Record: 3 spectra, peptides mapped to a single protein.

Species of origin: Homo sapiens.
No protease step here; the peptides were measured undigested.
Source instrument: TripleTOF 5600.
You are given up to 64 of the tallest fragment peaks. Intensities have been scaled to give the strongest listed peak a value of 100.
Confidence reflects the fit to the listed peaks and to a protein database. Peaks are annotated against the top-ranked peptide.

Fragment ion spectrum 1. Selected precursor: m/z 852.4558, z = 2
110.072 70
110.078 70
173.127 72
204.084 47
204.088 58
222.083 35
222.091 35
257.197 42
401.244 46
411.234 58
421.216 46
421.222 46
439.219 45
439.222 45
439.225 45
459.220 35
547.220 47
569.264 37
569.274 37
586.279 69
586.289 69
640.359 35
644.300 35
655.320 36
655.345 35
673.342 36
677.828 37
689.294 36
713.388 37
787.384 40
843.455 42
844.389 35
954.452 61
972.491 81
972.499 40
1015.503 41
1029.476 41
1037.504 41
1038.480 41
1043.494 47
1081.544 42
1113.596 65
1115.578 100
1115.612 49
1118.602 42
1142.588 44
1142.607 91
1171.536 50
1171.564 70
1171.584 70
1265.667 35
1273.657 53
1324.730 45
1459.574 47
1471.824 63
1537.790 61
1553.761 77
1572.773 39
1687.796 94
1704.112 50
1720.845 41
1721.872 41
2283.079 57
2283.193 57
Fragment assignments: [(1118.602, "y11"), (1265.667, "y12"), (439.225, "b4"), (586.289, "b5"), (673.342, "b6"), (787.384, "b7"), (844.389, "b8"), (972.491, "b9"), (1142.588, "b11"), (1572.773, "b15"), (421.222, "b4-H2O"), (655.320, "b6-H2O"), (173.127, "a2"), (411.234, "a4"), (843.455, "prec-H2O++"), (110.072, "H immonium")]
Interpretation: SLTHFSNGKAVTVETL (0.99)

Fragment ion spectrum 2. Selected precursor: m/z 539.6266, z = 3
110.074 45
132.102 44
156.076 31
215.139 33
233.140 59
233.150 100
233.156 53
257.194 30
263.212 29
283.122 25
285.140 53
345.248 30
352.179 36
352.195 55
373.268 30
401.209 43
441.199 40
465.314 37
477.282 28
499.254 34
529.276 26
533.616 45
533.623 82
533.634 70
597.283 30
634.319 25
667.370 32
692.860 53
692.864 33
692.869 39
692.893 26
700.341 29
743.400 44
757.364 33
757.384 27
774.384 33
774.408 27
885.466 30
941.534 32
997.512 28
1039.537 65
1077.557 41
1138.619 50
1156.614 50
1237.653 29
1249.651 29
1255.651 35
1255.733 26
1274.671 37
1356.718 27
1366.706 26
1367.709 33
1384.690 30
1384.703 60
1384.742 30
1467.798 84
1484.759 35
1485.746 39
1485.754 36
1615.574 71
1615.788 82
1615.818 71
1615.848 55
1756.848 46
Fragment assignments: [(132.102, "y1"), (233.150, "y2"), (215.139, "b2"), (352.195, "b3"), (700.341, "b6"), (757.364, "b7"), (885.466, "b8"), (1156.614, "b11"), (692.864, "b13++"), (1485.754, "b14"), (1366.706, "b13-H2O"), (1367.709, "b13-NH3"), (533.623, "prec-H2O+++"), (110.074, "H immonium")]
Interpretation: LTHFSNGKAVTVETL (0.98)

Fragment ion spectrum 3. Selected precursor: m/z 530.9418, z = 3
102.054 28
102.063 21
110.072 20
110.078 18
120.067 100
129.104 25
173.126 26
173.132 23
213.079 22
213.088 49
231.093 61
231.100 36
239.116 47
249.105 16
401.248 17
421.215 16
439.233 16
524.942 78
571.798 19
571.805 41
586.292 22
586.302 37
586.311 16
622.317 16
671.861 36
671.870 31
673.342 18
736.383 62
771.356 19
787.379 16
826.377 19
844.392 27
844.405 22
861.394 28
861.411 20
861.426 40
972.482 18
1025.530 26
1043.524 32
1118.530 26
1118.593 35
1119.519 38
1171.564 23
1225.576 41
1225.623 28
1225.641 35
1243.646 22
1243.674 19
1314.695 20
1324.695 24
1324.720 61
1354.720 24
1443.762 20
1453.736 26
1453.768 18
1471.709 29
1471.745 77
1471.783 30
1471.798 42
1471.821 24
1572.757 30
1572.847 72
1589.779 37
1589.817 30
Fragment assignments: [(120.067, "y1"), (249.105, "y2"), (439.233, "b4"), (586.302, "b5"), (673.342, "b6"), (787.379, "b7"), (844.392, "b8"), (972.482, "b9"), (1043.524, "b10"), (571.798, "b11++"), (1243.646, "b12"), (622.317, "b12++"), (671.861, "b13++"), (1471.745, "b14"), (736.383, "b14++"), (102.054, "y1-H2O"), (231.100, "y2-H2O"), (421.215, "b4-H2O"), (826.377, "b8-H2O"), (1025.530, "b10-H2O"), (1225.641, "b12-H2O"), (1324.695, "b13-H2O"), (1453.736, "b14-H2O"), (173.126, "a2"), (1443.762, "a14"), (524.942, "prec-H2O+++"), (239.116, "int. TH"), (110.072, "H immonium")]
Interpretation: SLTHFSNGKAVTVET (0.99)

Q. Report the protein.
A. Low-density lipoprotein receptor-related protein 10 (LRP10, Q7Z4F1).

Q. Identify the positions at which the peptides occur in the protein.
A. SLTHFSNGKAVTVET (264-278), SLTHFSNGKAVTVETL (264-279), LTHFSNGKAVTVETL (265-279).

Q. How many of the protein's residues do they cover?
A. Together they cover 16 out of 713 residues (2%).